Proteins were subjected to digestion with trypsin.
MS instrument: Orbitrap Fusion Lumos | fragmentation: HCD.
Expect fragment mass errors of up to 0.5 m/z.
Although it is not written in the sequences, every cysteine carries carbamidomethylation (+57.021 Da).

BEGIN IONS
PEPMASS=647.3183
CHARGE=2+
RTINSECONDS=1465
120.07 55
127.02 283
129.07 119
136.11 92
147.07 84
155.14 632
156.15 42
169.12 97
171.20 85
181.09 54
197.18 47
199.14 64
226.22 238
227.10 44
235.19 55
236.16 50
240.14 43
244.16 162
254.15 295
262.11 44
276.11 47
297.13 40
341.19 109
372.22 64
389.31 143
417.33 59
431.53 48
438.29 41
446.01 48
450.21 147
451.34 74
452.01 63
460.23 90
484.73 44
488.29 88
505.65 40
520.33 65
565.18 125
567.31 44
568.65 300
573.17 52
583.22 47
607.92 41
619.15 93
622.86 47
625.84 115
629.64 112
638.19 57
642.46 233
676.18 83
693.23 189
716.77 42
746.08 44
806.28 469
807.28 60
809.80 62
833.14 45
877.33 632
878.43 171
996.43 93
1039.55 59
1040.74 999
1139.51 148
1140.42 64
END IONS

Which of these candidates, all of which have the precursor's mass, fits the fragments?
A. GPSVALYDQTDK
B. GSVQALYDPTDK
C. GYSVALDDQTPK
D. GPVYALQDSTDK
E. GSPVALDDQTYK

D fits best.

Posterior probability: 99%
Assignments:
877.33 y8
155.14 b2
806.28 y7
254.15 b3
127.02 a2
226.22 a3
693.23 y6
878.43 y8 isotope
244.16 y2-H2O
1139.51 y10
450.21 y4
389.31 a4
565.18 y5
129.07 y1-H2O
136.11 Y immonium
460.23 a5
488.29 b5
147.07 y1
676.18 y6-NH3
1140.42 y10 isotope
807.28 y7 isotope
583.22 b6-H2O
262.11 y2